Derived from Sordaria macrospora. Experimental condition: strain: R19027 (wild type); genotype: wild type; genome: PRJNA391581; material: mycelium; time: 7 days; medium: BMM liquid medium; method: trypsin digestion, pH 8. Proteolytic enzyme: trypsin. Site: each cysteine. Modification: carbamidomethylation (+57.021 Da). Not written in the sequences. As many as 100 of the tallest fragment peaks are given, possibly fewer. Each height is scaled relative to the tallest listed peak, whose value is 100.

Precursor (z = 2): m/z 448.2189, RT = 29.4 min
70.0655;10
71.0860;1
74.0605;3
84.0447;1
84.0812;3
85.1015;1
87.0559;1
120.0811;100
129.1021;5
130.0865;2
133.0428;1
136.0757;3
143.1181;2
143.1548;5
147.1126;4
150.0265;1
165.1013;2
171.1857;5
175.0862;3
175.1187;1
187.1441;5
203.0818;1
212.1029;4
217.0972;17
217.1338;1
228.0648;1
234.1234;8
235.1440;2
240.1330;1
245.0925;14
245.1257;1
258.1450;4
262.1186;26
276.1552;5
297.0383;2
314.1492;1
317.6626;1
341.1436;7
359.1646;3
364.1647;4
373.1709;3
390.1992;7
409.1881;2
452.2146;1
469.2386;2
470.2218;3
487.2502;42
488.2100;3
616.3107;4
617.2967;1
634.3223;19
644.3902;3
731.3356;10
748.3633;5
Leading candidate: FNFPNEK
Est. probability: 0.99
Formula: C42H58N10O12
Monoisotopic mass: 894.4236 Da
Error: -0.4 ppm
Share of listed intensity explained: 80%
Bond coverage: 6 of 6
Protein: VOC domain-containing protein (SMACR_03010, A0A8S8ZFN0)
Fragment ions:
immonium P	70.0655
immonium E-H2O	84.0447
immonium K-NH3	84.0812
immonium N	87.0559
immonium F	120.0811
y1-H2O	129.1021
y1-NH3	130.0865
y1	147.1126
int(PN)	212.1029
a2	234.1234
b2-NH3	245.0925
y2-H2O	258.1450
b2	262.1186
y2	276.1552
y5^2	317.6626
int(PNE)	341.1436
y3-NH3	373.1709
y3	390.1992
b3	409.1881
y4-H2O	469.2386
y4-NH3	470.2218
y4	487.2502
y5-H2O	616.3107
y5-NH3	617.2967
y5	634.3223
y6-NH3	731.3356
y6	748.3633